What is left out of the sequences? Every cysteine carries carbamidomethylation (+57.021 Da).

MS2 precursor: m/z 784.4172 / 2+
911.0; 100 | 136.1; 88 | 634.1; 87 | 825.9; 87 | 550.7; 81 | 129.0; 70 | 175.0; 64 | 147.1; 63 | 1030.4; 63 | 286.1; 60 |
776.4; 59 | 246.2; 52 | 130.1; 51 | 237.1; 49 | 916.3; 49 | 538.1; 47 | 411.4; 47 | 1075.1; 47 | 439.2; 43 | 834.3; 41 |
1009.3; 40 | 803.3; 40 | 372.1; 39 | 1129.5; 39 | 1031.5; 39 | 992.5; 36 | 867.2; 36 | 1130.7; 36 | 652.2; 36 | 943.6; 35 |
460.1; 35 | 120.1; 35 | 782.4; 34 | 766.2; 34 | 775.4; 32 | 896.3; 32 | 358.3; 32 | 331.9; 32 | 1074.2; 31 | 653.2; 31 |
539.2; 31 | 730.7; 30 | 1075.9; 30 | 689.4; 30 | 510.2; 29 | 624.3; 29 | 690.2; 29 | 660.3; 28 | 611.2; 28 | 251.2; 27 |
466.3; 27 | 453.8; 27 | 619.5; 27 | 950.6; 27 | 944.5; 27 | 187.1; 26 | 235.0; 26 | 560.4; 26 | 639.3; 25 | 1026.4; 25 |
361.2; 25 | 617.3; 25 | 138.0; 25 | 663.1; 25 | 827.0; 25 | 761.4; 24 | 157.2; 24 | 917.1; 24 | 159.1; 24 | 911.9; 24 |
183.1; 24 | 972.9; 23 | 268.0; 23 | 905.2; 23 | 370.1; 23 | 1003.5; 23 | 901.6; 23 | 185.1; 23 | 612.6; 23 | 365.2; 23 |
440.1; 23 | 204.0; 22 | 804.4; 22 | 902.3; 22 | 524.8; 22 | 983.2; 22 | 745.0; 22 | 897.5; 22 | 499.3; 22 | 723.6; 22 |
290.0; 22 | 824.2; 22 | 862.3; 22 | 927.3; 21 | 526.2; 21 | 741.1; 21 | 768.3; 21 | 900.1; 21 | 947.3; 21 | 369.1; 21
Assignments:
- 147.1: y1
- 246.2: y2
- 361.2: y3
- 803.3: y7
- 916.3: y8
- 1030.4: y9
- 1129.5: y10
- 439.2: b4
- 538.1: b5
- 652.2: b6
- 129.0: y1-H2O
- 947.3: b9-H2O
- 510.2: a5
- 775.4: parent-H2O²⁺
- 804.4: y7+i
- 917.1: y8+i
- 1031.5: y9+i
Peptide call: GMIHVNLSLNQDVK
Conf.: almost certain
PTMs: none; Monoisotopic mass: 1566.8188 Da; Mass error: +0.7 ppm; Share of listed intensity explained: 20%; Backbone bonds with an ion: 7 of 13; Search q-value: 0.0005

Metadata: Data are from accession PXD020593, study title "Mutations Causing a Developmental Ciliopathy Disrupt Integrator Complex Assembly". The study covers Drosophila melanogaster and Homo sapiens. Sample details: strain: S2. Enzyme: trypsin. Acquired on Orbitrap Fusion. Low-resolution MS/MS; allow 0.5 m/z on fragment masses.